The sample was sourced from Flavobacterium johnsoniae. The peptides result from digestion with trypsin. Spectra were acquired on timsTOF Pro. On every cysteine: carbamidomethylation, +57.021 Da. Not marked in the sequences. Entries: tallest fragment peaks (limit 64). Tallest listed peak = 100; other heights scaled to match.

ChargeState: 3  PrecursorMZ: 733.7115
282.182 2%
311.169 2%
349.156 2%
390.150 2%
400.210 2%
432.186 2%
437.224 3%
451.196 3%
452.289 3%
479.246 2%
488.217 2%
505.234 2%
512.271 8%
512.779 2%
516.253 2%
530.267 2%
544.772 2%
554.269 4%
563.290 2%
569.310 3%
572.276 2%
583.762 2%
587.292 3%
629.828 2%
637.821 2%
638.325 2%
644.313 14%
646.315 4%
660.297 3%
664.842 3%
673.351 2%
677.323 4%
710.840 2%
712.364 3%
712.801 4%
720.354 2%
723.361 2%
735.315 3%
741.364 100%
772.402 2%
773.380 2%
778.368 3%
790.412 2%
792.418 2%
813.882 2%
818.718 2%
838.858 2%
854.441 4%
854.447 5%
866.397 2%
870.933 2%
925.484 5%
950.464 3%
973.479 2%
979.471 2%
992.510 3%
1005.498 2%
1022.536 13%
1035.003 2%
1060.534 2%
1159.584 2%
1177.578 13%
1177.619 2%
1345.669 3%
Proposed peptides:
- VGATANYITTNAPALPGGPSGNR, probability 90%
Mods: none | Formula: C94H151N29O32 | Precursor error: +2.1 ppm | Backbone bonds with an ion: 10 of 22 | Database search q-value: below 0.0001 | Species: Flavobacterium johnsoniae | Precursor neutral mass: 2198.113 Da
Labelled peaks: 741.36 y8; 644.31 y7; 1022.54 y11; 1177.58 b12; 854.45 y9; 925.48 y10; 677.32 b7; 646.32 y14-NH3 2+; 1345.67 b14; 660.30 b7-NH3; 587.29 y6; 992.51 b10; 723.36 y8-H2O; 479.25 internal YITT; 1005.50 y11-NH3; 772.40 b8-H2O; 1159.58 b12-H2O; 282.18 internal PAL; 773.38 b8-NH3; 311.17 b4-H2O; 790.41 b8; 530.27 y5